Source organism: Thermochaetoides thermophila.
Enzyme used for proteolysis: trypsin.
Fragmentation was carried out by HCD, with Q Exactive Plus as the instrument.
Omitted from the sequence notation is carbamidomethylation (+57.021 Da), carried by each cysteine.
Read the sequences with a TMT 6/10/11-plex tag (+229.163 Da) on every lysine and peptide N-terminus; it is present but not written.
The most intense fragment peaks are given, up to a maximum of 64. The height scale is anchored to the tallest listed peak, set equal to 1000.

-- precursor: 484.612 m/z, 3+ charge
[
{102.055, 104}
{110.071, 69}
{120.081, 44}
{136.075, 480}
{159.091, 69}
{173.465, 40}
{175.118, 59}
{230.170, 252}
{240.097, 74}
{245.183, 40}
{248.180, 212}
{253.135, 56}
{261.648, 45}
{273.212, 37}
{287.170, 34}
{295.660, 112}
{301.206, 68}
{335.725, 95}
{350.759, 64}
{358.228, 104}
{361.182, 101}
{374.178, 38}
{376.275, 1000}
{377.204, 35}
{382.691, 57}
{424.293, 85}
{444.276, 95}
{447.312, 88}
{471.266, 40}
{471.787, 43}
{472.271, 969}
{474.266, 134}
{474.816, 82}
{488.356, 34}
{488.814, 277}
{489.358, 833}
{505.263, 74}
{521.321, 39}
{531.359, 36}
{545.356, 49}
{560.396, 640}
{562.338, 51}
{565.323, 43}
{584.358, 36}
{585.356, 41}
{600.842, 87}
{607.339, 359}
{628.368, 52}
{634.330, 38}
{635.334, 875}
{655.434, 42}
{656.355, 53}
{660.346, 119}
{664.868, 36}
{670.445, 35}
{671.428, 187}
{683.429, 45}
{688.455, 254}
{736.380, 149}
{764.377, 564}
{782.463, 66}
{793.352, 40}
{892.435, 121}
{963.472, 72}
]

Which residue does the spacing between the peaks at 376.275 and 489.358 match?
The spacing of 113.083 matches leucine or isoleucine (L/I), whose residue mass is 113.084.

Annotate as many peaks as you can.
376.275 -> y1 | 489.358 -> y2 | 245.183 -> y2^2 | 560.396 -> y3 | 688.455 -> y4 | 301.206 -> b1 | 358.228 -> b2 | 472.271 -> b3 | 635.334 -> b4 | 764.377 -> b5 | 892.435 -> b6 | 963.472 -> b7 | 670.445 -> y4-H2O | 671.428 -> y4-NH3 | 273.212 -> a1 | 444.276 -> a3 | 607.339 -> a4 | 736.380 -> a5 | 102.055 -> Imm-E | 136.075 -> Imm-Y | 230.170 -> tag ion

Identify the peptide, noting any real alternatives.
AGNYEQALK - very strong, 99%

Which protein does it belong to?
Protein phosphatase 2C homolog 2 (CTHT_0050940, G0SD91, Chaetomium thermophilum), residues 95 to 103.

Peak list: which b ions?
b1, b2, b3, b4, b5, b6 and b7.